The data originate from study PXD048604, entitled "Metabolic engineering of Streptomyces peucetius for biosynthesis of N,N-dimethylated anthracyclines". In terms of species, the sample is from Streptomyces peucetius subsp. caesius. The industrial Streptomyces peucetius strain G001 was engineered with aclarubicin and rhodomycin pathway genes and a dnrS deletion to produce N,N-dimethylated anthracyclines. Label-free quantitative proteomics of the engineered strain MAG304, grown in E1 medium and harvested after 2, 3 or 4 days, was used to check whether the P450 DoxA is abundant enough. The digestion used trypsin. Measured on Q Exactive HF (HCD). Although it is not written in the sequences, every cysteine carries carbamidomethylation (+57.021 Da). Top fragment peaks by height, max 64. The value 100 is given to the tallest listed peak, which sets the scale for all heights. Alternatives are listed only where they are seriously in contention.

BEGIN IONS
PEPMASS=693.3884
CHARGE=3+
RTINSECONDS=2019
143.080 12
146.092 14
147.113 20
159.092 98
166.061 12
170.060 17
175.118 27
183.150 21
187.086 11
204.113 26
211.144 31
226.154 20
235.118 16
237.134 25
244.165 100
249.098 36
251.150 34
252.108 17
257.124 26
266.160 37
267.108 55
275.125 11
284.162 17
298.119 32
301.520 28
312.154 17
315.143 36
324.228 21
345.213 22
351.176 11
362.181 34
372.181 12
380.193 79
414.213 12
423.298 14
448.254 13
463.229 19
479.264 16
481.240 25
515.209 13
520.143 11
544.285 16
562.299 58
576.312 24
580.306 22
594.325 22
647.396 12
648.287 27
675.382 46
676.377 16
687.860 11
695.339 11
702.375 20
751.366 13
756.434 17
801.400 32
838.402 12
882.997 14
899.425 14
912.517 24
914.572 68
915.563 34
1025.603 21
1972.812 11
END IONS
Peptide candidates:
- WQVHNPHHKPLIVFTPK (confident)
Modifications: none
Calculated monoisotopic mass: 2077.1374 Da
Error: +2.9 ppm
Matched intensity: 31%
Bond coverage: 8 of 16
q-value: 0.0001
Protein match: Multifunctional oxoglutarate decarboxylase/oxoglutarate dehydrogenase thiamine pyrophosphate-binding subunit/dihydrolipoyllysine-residue succinyltransferase subunit (OGH68_24680, A0ABY6IBF5)
Location: 1085-1101
Organism: Streptomyces peucetius
Labelled peaks:
147.113	y1
159.092	imm. W
226.154	y2-H2O
244.165	y2
298.119	b2-NH3
315.143	b2
324.228	int. PLI
345.213	y3
351.176	int. VHN
414.213	b3
423.298	int. PLIV
648.287	b5-NH3
687.860	b11^2
899.425	b7
914.572	y8